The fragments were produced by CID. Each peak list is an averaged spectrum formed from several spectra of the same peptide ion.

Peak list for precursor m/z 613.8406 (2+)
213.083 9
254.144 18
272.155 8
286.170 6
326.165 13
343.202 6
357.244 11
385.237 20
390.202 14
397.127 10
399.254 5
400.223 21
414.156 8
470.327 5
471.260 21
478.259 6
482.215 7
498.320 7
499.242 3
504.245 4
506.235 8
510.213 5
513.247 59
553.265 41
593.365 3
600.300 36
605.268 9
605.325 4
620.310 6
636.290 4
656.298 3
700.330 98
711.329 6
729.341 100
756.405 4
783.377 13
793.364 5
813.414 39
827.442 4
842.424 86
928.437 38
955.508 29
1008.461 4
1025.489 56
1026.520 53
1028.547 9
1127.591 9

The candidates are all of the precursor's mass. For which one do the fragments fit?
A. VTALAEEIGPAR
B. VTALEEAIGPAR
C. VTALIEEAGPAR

C = VTALIEEAGPAR. How many b and y ions does each candidate match? 10 for A, 10 for B and 14 for C.

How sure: 99%
Assigned peaks: y7+ 729.341, y8+ 842.424, y6+ 600.300, y9+ 955.508, y5+ 471.260, y4+ 400.223, b4+ 385.237, b3-H2O+ 254.144, a4+ 357.244, y11+ 1127.591, b3+ 272.155, b5+ 498.320, y7-H2O+ 711.329, y9++ 478.259, y3+ 343.202, internal-TAL 286.170, internal-TALI 399.254, a5+ 470.327, b8+ 827.442, precursor-NH3++ 605.325, b7+ 756.405